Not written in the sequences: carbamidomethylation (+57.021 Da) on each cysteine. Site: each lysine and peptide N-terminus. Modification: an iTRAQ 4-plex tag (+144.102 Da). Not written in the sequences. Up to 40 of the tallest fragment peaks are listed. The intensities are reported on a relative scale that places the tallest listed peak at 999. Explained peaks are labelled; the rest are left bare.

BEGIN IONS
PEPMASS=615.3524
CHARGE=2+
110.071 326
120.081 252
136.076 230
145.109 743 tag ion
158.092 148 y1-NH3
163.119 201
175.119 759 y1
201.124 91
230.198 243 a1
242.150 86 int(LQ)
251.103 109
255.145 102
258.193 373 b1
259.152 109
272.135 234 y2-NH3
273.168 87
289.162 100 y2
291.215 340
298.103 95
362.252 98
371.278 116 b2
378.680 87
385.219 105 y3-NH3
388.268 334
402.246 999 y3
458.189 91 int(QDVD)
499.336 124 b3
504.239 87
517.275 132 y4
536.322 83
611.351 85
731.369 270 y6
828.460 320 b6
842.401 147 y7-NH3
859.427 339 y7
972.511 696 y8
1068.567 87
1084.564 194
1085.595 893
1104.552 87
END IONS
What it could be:
1. LLQDVDINR, probability 0.99
Modifications: only the fixed ones
Chemical formula: C50[13C]3H92N15[15N]O17
Calculated monoisotopic mass: 1228.6897 Da
Error: +0.4 ppm
Share of listed intensity explained: 60%
Backbone bonds with an ion: 7 of 8
From protein: Neurobeachin (Nbea, Q9EPN1)
Precursor neutral mass: 1228.690 Da
Order taken from the database: D4-V5

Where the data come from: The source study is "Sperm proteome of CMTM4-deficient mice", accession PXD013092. The sample was obtained from Mus musculus. Proteins were proteolysed with trypsin. Tandem mass spectra were obtained on Q Exactive.